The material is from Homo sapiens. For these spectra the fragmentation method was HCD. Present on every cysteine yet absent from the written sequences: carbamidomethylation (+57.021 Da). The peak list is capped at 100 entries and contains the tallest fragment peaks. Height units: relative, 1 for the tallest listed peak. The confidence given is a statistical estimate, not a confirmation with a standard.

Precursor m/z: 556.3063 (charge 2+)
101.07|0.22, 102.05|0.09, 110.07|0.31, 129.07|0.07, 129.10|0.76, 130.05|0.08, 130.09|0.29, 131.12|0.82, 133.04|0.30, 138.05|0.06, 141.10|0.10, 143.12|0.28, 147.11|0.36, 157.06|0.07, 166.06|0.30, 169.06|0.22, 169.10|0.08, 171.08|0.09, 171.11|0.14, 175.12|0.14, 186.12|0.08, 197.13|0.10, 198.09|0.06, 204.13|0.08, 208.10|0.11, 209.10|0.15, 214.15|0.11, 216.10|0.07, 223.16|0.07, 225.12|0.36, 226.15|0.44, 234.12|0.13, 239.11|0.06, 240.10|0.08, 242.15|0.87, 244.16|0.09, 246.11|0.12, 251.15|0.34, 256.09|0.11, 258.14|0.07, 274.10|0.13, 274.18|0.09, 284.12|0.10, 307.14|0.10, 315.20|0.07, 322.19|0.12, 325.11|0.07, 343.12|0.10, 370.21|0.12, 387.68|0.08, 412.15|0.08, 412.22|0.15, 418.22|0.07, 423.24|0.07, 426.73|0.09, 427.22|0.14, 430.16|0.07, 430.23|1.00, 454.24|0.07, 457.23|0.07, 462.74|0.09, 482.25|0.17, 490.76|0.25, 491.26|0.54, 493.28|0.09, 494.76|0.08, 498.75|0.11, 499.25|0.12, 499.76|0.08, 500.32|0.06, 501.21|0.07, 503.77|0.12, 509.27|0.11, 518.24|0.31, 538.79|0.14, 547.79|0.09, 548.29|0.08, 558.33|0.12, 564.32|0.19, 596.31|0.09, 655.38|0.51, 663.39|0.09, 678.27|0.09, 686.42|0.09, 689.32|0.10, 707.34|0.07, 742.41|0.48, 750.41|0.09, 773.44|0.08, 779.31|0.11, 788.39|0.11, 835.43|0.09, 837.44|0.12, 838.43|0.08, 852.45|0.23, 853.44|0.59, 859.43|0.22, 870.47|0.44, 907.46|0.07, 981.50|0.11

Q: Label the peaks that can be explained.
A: {"y4": 430.23, "b2": 242.15, "y1-H2O": 129.10, "y8-NH3": 853.44, "y9-NH3++": 491.26, "y6": 655.38, "y7": 742.41, "y8": 870.47, "y1": 147.11, "b2-NH3": 225.12, "y1-NH3": 130.09, "y9-H2O++": 490.76, "y8-H2O": 852.45, "imm Q": 101.07, "y4-H2O": 412.22, "y8-NH3++": 427.22, "b3": 370.21, "y5": 558.33, "y9-NH3": 981.50, "int PKPGE": 509.27, "a2": 214.15, "int PGE": 284.12, "imm E": 102.05, "y8-H2O++": 426.73, "p-NH3++": 547.79, "y9++": 499.76, "y2-H2O": 258.14}

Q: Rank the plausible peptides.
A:
1. LQQSPKPGEK, very strong

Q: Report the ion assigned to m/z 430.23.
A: What appears at m/z 430.23 is y4, namely the last 4 residues (PGEK), charge 1+.

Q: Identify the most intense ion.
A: At m/z 430.23 the ion is y4, which denotes the last 4 residues (PGEK), charge 1+.

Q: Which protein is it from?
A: TRAF3-interacting protein 1 (TRAF3IP1, Q8TDR0), residues 554 to 563.

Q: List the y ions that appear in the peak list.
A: y1, y4, y5, y6, y7, y8 and y9.